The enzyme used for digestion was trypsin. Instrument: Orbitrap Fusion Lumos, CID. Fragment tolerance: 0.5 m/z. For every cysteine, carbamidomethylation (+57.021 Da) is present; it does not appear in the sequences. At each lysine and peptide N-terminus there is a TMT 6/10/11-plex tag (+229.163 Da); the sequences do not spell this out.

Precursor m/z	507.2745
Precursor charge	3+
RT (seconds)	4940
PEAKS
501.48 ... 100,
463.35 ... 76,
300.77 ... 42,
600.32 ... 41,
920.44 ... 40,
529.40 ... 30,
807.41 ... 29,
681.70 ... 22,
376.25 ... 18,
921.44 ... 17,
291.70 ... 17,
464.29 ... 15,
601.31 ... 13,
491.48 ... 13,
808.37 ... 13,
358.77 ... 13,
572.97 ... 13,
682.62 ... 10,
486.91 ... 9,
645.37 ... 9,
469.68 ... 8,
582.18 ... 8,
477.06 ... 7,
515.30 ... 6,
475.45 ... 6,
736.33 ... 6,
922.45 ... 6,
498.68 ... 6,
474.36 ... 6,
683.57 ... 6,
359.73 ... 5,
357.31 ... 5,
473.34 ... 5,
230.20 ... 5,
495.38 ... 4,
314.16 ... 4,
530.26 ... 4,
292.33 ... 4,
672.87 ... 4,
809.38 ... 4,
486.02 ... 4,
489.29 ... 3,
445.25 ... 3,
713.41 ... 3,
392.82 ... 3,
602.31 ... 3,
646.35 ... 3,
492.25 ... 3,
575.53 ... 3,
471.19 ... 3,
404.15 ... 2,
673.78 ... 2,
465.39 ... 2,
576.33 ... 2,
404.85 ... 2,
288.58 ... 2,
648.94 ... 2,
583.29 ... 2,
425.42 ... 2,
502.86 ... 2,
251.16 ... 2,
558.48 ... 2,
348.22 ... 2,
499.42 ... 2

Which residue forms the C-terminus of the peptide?
The residue is lysine (K).

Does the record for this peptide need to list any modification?
No, none to report.

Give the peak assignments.
501.48 = precursor-18^3; 463.35 = y2; 300.77 = y3^2; 600.32 = y3; 920.44 = b6; 529.40 = b7^2; 807.41 = b5; 376.25 = y1; 921.44 = b6 M+1; 464.29 = y2 M+1; 601.31 = y3 M+1; 808.37 = b5 M+1; 572.97 = b8^2; 736.33 = b4; 357.31 = y4^2; 489.29 = b2; 445.25 = y2-18; 713.41 = y4; 392.82 = y5^2; 404.15 = b5^2

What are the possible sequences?
CVSCAIHSK
Certainty: confident

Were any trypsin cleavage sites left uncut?
Zero missed sites.

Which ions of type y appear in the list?
y1, y2, y3, y4 and y5.

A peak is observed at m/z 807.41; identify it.
Peak at m/z 807.41, assigned b5: the first 5 residues (CVSCA), charge 1+.